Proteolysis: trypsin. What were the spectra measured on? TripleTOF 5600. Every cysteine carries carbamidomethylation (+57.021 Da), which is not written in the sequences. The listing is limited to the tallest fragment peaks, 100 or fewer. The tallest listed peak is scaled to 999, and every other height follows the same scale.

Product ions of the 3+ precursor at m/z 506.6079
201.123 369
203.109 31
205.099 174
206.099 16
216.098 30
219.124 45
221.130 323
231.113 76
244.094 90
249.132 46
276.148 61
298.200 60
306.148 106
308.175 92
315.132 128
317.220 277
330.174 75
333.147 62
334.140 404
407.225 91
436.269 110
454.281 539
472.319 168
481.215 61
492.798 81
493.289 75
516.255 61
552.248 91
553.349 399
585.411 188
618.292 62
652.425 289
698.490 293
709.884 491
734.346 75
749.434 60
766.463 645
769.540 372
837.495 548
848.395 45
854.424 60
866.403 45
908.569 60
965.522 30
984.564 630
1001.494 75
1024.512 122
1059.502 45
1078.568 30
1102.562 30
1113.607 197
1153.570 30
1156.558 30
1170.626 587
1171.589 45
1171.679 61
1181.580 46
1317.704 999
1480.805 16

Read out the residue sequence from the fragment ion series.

A neutral mass of 1516.802 Da follows from the precursor at m/z 506.6079 with charge 3+.

y series, C-terminal residue first, counted from water plus a proton (19.018):
y? 317.220: +298.202 = an unassigned stretch
y? 454.281: +137.061 = H
y? 553.349: +99.068 = V
y? 652.425: +99.076 = V
y? 766.463: +114.038 = N
y? 837.495: +71.032 = A
y? 984.564: +147.069 = F
y? 1113.607: +129.043 = E
y? 1170.626: +57.019 = G
y? 1317.704: +147.078 = F
Last y ion to whole peptide (MH+): 200.11 = a gap (could be L/I + S, or T + V, in either order)

b ladder, read from the N-terminal end, beginning with a proton (1.007):
b2 201.123: +200.116 = a gap (could be L/I + S, or T + V, in either order)
b? 866.403: +665.280 = an unassigned stretch

Together the steps give [200.116 Da]FGEFANVVH[298.202 Da], with each open stretch written as its mass.

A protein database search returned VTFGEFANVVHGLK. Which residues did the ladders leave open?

- VT: calculated 200.116, observed 200.116
- GLK: calculated 298.200, observed 298.202
Calculated mass 1516.804 Da; observed 1516.802 Da.

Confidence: very strong
Identified fragments: b2 (201.123) | int. FG (205.099) | int. TFG (306.148) | int. HGL (308.175) | y3 (317.220) | int. FGE (334.140) | y4-H2O (436.269) | y4 (454.281) | int. FGEF (481.215) | y9(2+) (492.798) | b5-H2O (516.255) | y5 (553.349) | y6 (652.425) | y13(2+) (709.884) | b7-H2O (734.346) | y7-NH3 (749.434) | y7 (766.463) | y8 (837.495) | b8-H2O (848.395) | b8 (866.403) | y9 (984.564) | y10 (1113.607) | y11 (1170.626) | y12 (1317.704)